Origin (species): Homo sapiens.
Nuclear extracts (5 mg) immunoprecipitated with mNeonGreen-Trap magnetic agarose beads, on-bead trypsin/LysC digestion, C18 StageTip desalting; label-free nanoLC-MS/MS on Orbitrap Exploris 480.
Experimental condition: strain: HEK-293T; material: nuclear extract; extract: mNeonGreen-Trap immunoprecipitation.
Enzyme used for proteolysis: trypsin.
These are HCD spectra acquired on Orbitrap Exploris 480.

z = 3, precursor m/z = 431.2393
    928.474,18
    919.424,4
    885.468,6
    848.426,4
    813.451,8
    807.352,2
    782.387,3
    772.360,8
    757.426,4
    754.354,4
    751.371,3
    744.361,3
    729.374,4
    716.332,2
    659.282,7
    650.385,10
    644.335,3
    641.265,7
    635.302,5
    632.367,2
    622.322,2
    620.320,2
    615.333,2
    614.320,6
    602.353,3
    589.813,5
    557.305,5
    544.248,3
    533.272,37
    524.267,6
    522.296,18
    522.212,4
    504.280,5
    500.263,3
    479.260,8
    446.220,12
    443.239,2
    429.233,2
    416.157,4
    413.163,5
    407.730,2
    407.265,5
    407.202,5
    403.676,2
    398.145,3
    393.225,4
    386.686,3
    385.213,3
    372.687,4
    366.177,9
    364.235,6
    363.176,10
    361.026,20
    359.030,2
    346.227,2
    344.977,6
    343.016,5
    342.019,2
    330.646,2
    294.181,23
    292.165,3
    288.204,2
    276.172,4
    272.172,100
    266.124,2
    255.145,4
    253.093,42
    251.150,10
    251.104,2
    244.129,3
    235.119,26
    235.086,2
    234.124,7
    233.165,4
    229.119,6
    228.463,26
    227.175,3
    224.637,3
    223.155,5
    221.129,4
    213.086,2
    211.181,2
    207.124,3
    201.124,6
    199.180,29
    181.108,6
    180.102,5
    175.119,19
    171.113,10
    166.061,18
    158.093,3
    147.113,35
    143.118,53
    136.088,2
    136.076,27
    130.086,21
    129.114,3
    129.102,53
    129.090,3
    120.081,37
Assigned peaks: y1-H2O 129.102, imm. F 120.081, y8++ 533.272, y1 147.113, a2 199.180, imm. Y 136.076, y2 294.181, y1-NH3 130.086, y7 928.474, y4 522.296, y5 650.385, int IHD 366.177, b4 479.260, y6 813.451, y8-H2O++ 524.267, b3 364.235, y3 407.265, y4-H2O 504.280, y9++ 589.813, int HDY 416.157, y2-H2O 276.172, b2 227.175, int HDYK 544.248, b3-H2O 346.227, y5-H2O 632.367
Possible sequences:
1. IIHDYKDIFK, very high
Modified residues: none; Formula: C62H94N14O16; Theoretical neutral mass: 1290.6972 Da; Precursor error: -0.9 ppm; Bond coverage: 9 of 9; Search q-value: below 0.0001; Neutral mass: 1290.696 Da; Order taken from the database: none